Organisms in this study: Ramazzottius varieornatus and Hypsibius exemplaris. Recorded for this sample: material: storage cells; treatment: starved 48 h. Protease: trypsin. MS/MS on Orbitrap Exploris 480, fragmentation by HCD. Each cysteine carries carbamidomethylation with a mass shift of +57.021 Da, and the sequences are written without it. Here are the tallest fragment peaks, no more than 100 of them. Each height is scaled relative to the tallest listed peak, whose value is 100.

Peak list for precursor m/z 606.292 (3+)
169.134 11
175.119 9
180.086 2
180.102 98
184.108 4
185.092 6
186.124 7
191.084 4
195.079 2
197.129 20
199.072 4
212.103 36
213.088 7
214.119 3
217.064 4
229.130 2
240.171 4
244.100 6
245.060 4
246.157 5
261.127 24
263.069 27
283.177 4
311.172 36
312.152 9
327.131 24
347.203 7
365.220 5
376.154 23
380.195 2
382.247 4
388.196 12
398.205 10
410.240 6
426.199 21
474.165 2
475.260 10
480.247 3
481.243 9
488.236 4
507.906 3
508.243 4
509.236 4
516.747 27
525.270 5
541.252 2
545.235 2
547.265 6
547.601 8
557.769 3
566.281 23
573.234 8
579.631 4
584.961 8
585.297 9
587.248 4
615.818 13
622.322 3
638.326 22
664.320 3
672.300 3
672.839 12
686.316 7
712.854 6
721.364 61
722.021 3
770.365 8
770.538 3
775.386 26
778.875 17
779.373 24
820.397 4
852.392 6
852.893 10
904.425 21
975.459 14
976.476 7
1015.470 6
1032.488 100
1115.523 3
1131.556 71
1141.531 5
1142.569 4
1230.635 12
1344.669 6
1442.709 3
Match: IM[Oxidation]DPNVVGAEHYQTAR (confident, 99%)
Modifications: oxidation on M2 | Chemical formula: C77H121N23O26S | Cleavages seen: 15 of 15 | Source protein: ATP synthase subunit beta (RvY_01493-1, A0A1D1UKE3) | Residues: 426-441 | Organism: Ramazzottius varieornatus | Neutral mass: 1815.854 Da | Stretches of unproven order: none
Matched peaks:
1032.488,y9
1131.556,y10
721.364,y13++
212.103,int PN
311.172,int PNV
263.069,int M[Oxidation]D
516.747,y9++
775.386,y6
261.127,b2
327.131,int DPN
779.373,y14++ isotope
376.154,b3
566.281,y10++
638.326,y5
426.199,int DPNV
904.425,y7
197.129,b2-CH4SO
778.875,y14++
975.459,y8
615.818,y11++
672.839,y12++
1230.635,y11
388.196,y6++
852.893,y15++ isotope
475.260,y4
175.119,y1
585.297,precursor-CH4SO+++ isotope
481.243,y13+++
770.365,y14-NH3++
584.961,precursor-CH4SO+++
213.088,int DP
186.124,int NV-CO
347.203,y3
686.316,b6
1344.669,y12
410.240,int PNVV
852.392,y15++
712.854,y13-NH3++
1015.470,y9-NH3
185.092,int DP-CO
246.157,y2
488.236,y8++
820.397,y15-CH4SO++
184.108,int PN-CO
587.248,b5
664.320,y12-NH3++
622.322,b6-CH4SO
557.769,y10-NH3++
214.119,int NV
474.165,int M[Oxidation]DPN
229.130,y2-NH3